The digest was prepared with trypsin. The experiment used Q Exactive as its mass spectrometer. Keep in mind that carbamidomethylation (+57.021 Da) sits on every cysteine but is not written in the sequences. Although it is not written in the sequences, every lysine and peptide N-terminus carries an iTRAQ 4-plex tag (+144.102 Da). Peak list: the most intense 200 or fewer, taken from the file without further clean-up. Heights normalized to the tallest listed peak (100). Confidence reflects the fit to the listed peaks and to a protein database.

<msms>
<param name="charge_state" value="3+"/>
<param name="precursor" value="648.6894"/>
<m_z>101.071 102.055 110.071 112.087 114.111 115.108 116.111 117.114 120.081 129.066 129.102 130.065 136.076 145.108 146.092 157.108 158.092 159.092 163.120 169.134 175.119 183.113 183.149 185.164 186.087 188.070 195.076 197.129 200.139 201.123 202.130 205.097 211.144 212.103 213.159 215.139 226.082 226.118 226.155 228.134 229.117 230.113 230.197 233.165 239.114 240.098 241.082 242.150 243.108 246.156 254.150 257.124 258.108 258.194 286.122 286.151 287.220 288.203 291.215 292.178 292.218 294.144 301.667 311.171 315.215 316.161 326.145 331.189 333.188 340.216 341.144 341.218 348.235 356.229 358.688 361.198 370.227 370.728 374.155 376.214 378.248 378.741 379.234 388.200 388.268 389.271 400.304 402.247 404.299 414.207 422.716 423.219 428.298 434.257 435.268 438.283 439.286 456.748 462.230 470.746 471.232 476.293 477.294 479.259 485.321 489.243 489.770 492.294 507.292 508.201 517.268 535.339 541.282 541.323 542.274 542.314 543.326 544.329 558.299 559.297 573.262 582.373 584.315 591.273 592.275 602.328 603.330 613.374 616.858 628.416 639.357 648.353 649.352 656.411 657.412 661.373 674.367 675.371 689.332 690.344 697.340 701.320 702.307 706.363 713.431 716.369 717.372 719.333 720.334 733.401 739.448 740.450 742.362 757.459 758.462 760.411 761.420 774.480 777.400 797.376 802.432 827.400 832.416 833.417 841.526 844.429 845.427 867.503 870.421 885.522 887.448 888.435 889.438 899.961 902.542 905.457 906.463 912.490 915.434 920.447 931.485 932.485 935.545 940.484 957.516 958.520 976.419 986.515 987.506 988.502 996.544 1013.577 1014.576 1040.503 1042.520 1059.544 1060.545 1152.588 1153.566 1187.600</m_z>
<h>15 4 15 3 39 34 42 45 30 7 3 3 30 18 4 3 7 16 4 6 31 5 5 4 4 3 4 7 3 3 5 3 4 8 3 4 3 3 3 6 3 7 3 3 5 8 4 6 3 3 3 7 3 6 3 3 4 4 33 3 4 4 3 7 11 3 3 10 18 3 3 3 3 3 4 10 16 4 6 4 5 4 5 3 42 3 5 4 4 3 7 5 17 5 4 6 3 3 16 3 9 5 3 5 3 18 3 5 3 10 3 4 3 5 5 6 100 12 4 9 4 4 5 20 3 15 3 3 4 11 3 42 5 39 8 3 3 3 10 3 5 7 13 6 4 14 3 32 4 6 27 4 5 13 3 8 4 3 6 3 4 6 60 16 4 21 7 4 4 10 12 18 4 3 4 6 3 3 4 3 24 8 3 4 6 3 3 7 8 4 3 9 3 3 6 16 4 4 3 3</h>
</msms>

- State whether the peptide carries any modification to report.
  Modifications to report: none.

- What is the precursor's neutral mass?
  1943.046 Da = 3 × (m/z − 1.00728).

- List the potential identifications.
  1) GLLDLTQQVLQEEGTR (99%)

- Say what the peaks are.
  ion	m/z
immonium Q	101.071
immonium E	102.055
immonium R-17	112.087
reporter	114.111
reporter	115.108
reporter	116.111
reporter	117.114
intact tag	145.108
y1-18	157.108
y1-17	158.092
y1	175.119
int(VL-28)	185.164
int(LT-18)	197.129
int(QV-28)	200.139
int(LD-28)	201.123
b1	202.130
int(TQ-18)	212.103
int(VL)	213.159
int(LT)	215.139
int(QV)	228.134
int(LD)	229.117
int(TQ)	230.113
int(QE-18)	240.098
int(LQ)	242.150
int(QQ)	257.124
int(QE)	258.108
a2	287.220
b2	315.215
y3-17	316.161
y3	333.188
int(QVL)	341.218
a3	400.304
b3	428.298
y4	462.230
b4	543.326
b4 iso1	544.329
y5-18	573.262
y5	591.273
y5 iso1	592.275
a5	628.416
b5	656.411
b5 iso1	657.412
y6-18	701.320
y6-17	702.307
y6	719.333
y6 iso1	720.334
b6-18	739.448
b6-18 iso1	740.450
b6	757.459
b6 iso1	758.462
y7	832.416
y7 iso1	833.417
b7-18	867.503
b7	885.522
y8	931.485
y8 iso1	932.485
b8-17	996.544
b8	1013.577
b8 iso1	1014.576
y9-17	1042.520
y9	1059.544
y9 iso1	1060.545
y10	1187.600

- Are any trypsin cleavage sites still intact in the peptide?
  No, none.

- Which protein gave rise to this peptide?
  Mitochondrial thiamine pyrophosphate carrier (Slc25a19, Q9DAM5), residues 264 to 279.

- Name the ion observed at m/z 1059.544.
  The identity of the m/z 1059.544 peak is y9: the last 9 residues (QVLQEEGTR), charge 1+.

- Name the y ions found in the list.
  y1, y3, y4, y5, y6, y7, y8, y9 and y10.